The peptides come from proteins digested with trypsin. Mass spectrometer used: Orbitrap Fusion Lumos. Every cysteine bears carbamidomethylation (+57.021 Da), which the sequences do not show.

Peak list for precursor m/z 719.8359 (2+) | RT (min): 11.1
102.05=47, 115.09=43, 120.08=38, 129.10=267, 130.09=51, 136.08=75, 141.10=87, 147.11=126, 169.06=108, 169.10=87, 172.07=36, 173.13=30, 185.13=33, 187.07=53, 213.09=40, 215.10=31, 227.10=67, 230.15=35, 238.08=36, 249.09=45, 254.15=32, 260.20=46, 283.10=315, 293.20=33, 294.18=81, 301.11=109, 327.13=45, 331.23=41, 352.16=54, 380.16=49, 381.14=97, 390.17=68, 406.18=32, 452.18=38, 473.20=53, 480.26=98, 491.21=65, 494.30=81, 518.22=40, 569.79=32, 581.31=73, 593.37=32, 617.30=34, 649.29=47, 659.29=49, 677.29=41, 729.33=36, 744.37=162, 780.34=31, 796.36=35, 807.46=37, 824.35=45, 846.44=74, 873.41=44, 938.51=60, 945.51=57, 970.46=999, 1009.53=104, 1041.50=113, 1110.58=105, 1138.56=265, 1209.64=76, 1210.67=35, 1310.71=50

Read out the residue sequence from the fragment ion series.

Precursor m/z 719.8359 at 2+ works out to 1437.657 Da neutral mass.

From the C-terminus, the y series, with water plus one proton (19.018) as its origin:
y1 147.11: +128.09 = K
y2 294.18: +147.07 = F
y3 480.26: +186.08 = W
y4 581.31: +101.05 = T
y5 744.37: +163.06 = Y
y6 873.41: +129.04 = E
y7 970.46: +97.05 = P
y8 1041.50: +71.04 = A
y9 1138.56: +97.06 = P
Mass difference, last y ion to MH+: 300.10 = a gap (could be H + Y, or N + W, in either order)

Start at 1.007 (a proton) and follow the b series from the N-terminus:
b(n) 187.07: +186.06 = a gap (could be W, or A + D, or E + G, in either order)
b(n) 301.11: +114.04 = N

From these steps alone: (186.06 Da)NPAPEYTWFK.

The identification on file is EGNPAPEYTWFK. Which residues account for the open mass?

EG weighs 186.064, for the gap of 186.06.
The whole peptide comes to 1437.656 Da, against 1437.657 measured.

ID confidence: high, 99%
Identified fragments:
ion	m/z
a1	102.05
imm. F	120.08
y1-H2O	129.10
y1-NH3	130.09
imm. Y	136.08
internal PA-CO	141.10
y1	147.11
b2-H2O	169.06
internal PA	169.10
internal GN	172.07
b2	187.07
internal PE	227.10
b3-H2O	283.10
y2	294.18
b3	301.11
b4-H2O	380.16
b4-NH3	381.14
internal PEY	390.17
b5-NH3	452.18
y3	480.26
internal PEYT	491.21
y4	581.31
b7-H2O	677.29
y5	744.37
y6	873.41
y7	970.46
y8	1041.50
y9	1138.56